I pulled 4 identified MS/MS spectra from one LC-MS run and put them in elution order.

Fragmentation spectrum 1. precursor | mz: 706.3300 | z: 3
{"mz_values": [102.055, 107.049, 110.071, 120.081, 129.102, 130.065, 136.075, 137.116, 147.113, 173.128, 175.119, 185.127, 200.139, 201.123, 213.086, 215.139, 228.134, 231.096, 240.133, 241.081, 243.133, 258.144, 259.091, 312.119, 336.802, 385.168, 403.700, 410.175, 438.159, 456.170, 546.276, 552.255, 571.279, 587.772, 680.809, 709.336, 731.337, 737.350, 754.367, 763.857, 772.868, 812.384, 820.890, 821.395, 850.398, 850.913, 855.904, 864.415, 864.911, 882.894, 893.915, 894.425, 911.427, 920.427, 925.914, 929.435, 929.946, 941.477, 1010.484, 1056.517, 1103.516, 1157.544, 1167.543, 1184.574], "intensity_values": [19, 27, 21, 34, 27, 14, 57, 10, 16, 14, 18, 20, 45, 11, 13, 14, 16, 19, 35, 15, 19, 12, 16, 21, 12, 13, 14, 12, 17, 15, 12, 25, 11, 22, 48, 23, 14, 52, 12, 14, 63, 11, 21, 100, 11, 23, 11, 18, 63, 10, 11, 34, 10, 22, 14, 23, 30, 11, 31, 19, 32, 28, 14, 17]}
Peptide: EEASGVALGEAPDHSYESLR
Confidence in the match: 99%
Theoretical neutral mass: 2115.9709 Da
Intensity explained: 43%
Protein match: Delta(3,5)-Delta(2,4)-dienoyl-CoA isomerase, mitochondrial (ECH1, Q13011)
Neutral mass: 2115.968 Da
Order not fixed by the main ion series: G5-V6, G9-E10, P12-H14, S15-L19
Fragment assignments: a1 (102.055) | immonium H (110.071) | immonium Y (136.075) | int(SL-CO) (173.128) | y1 (175.119) | int(AL) (185.127) | int(SL) (201.123) | int(PD) (213.086) | int(GVA) (228.134) | a2 (231.096) | b2-H2O (241.081) | b2 (259.091) | b3-H2O (312.119) | b5-H2O (456.170) | y9++ (552.255) | y10++ (587.772) | y12++ (680.809) | y13++ (737.350) | y6 (754.367) | y14-H2O++ (763.857) | y14++ (772.868) | y16++ (850.913) | y17++ (894.425) | y18++ (929.946) | y9 (1103.516)

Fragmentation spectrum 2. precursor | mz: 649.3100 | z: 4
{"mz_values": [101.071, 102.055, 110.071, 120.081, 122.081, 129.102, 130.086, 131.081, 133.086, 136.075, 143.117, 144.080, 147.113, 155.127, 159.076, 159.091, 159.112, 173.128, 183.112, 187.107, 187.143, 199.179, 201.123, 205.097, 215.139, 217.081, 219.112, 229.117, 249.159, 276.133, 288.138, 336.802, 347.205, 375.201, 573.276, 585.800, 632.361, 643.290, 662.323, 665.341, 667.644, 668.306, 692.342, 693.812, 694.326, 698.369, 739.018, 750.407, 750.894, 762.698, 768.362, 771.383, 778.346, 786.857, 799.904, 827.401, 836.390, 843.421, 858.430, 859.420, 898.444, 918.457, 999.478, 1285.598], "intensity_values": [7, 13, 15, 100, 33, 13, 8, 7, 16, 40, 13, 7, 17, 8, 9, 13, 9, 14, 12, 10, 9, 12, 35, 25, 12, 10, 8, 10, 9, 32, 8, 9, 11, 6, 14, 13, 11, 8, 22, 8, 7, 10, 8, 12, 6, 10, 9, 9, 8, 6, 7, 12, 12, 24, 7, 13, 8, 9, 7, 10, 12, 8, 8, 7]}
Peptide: FAGSQRFGAVWTGDNTAEWDHLK selected as M+1
Confidence in the match: 90%
Theoretical neutral mass: 2592.2146 Da
Intensity explained: 40%
Protein match: Neutral alpha-glucosidase AB (GANAB, Q14697)
Neutral mass: 2593.211 Da (M+1 peak)
Order not fixed by the main ion series: F1-A2, S4-A9, G13-N15, W19-L22
Fragment assignments: immonium Q (101.071) | immonium E (102.055) | immonium H (110.071) | immonium F (120.081) | y1-H2O (129.102) | y1-NH3 (130.086) | y1 (147.113) | immonium W (159.091) | b2 (219.112) | b3 (276.133) | int(FGAV) (375.201) | y11++ (643.290) | y12++ (693.812) | y5 (698.369) | y13-NH3++ (778.346) | y13++ (786.857) | y6 (827.401) | y14++ (836.390) | y7 (898.444) | y8 (999.478) | y11 (1285.598)

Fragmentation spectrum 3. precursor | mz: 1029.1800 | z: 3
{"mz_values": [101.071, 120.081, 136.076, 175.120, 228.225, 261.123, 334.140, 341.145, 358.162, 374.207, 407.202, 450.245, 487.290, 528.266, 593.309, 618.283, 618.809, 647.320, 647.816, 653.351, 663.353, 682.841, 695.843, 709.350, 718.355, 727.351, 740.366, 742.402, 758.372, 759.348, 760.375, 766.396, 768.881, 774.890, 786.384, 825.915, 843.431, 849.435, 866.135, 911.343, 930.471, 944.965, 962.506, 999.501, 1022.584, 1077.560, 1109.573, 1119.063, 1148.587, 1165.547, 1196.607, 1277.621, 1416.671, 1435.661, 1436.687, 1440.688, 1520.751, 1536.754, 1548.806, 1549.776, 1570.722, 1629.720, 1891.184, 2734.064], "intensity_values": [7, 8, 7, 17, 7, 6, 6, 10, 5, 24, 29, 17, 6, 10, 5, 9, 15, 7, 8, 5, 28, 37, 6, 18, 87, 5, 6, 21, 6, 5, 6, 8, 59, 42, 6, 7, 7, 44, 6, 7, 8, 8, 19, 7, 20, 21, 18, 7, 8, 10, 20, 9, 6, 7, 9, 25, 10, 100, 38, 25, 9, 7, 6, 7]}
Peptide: SYRPGPGAGPGPAAGAALPDQSFLWNVFQR selected as M+1
Confidence in the match: 90%
Theoretical neutral mass: 3083.5366 Da
Intensity explained: 65%
Protein match: Programmed cell death protein 6 (PDCD6, O75340)
Neutral mass: 3084.518 Da (M+1 peak)
Order not fixed by the main ion series: S1-R3, P4-A8, G9-A14, P19-Q21, N26-V27, F28-Q29
Fragment assignments: immonium Q (101.071) | immonium F (120.081) | immonium Y (136.076) | y1 (175.120) | int(PDQ) (341.145) | b3 (407.202) | y3 (450.245) | b14++ (618.809) | b15++ (647.320) | b15++ M+1 (647.816) | y5 (663.353) | b16++ (682.841) | b17-H2O++ (709.350) | b17++ (718.355) | y12-NH3++ (760.375) | b18-NH3++ (766.396) | y12++ (768.881) | b18++ (774.890) | b8 (786.384) | y6 (849.435) | b21++ (944.965) | y7 (962.506) | y8 (1109.573) | y9 (1196.607) | y12 (1536.754) | b18 (1548.806)

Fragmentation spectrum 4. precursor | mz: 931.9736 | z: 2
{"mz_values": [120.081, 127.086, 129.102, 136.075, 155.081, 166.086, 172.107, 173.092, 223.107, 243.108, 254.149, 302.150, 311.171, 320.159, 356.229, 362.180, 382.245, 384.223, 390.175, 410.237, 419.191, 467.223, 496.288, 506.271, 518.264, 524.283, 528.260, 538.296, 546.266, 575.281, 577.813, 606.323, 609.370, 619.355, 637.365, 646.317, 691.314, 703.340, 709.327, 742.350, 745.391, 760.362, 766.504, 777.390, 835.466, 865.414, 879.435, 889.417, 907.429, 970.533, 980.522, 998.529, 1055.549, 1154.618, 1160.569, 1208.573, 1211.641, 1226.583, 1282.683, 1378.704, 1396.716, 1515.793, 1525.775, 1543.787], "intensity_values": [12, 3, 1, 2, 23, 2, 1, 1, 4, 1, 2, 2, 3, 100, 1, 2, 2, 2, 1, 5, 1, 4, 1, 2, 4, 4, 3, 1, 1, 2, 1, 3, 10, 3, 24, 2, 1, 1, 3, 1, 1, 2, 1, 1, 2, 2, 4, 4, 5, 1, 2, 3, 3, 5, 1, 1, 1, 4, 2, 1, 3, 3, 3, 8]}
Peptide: PGVGVGGIPTYGVGAGGFPGF
Confidence in the match: 99%
Theoretical neutral mass: 1861.9363 Da
Intensity explained: 84%
Protein match: Elastin (ELN, P15502)
Neutral mass: 1861.933 Da
Order not fixed by the main ion series: P1-G2, P9-T10
Fragment assignments: immonium F (120.081) | a2 (127.086) | immonium Y (136.075) | b2 (155.081) | y1 (166.086) | y2 (223.107) | int(GAGG) (243.108) | b3 (254.149) | y3-H2O (302.150) | b4 (311.171) | y3 (320.159) | a5 (382.245) | b5 (410.237) | int(PTYG) (419.191) | y4 (467.223) | a7 (496.288) | b7-H2O (506.271) | int(PTYGV) (518.264) | b7 (524.283) | int(PTYGVG) (575.281) | a8 (609.370) | b8-H2O (619.355) | b8 (637.365) | y8 (709.327) | b10 (835.466) | y10 (865.414) | a11 (970.533) | b11-H2O (980.522) | b11 (998.529) | b12 (1055.549) | b13 (1154.618) | y13-H2O (1208.573) | b14 (1211.641) | y13 (1226.583) | b15 (1282.683) | b17-H2O (1378.704) | b17 (1396.716) | a18 (1515.793) | b18-H2O (1525.775) | b18 (1543.787)

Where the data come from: The sample is from Homo sapiens. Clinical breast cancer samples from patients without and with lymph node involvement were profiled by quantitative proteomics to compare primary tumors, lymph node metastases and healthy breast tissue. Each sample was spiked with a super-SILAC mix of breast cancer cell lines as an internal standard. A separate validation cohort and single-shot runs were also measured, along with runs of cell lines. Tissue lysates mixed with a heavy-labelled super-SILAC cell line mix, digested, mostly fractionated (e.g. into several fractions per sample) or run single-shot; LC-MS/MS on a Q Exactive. The peptide ions were fragmented by HCD.